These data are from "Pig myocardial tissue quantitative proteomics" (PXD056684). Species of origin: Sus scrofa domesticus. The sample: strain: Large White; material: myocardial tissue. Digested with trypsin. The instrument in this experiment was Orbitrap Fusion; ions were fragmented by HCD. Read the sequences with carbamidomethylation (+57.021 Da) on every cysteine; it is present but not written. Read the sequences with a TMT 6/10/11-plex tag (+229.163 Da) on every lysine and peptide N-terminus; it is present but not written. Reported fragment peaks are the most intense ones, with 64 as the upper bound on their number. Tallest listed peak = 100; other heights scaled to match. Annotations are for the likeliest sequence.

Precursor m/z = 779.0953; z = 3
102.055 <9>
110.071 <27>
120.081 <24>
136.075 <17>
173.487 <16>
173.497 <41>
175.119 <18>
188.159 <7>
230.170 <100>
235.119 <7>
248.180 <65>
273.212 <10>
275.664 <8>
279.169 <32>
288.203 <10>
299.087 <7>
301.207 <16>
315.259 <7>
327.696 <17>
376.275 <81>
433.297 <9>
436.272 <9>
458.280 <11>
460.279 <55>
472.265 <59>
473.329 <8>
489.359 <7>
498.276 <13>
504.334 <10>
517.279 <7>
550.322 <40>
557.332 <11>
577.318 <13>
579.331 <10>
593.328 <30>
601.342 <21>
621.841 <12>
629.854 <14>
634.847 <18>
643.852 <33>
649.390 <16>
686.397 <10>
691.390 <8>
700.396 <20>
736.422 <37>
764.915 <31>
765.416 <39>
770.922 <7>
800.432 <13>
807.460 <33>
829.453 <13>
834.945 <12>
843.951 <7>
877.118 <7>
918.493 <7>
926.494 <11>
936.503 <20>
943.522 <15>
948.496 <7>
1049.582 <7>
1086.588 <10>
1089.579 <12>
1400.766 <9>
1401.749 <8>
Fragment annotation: y1+ (175.119), y6+ (601.342), y8+ (829.453), y11+ (1086.588), b2+ (460.279), b3+ (557.332), tag ion (230.170)
Match: MVPPPPQTTAGTVLDGVNVGR, probability 0.90
Mods: only the fixed ones
Elemental formula: C99[13C]4H172N27[15N]O31S
Calculated mass: 2334.2569 Da
Error: +3.1 ppm
Cleavages seen: 6 of 20
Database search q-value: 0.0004
Precursor neutral mass: 2334.264 Da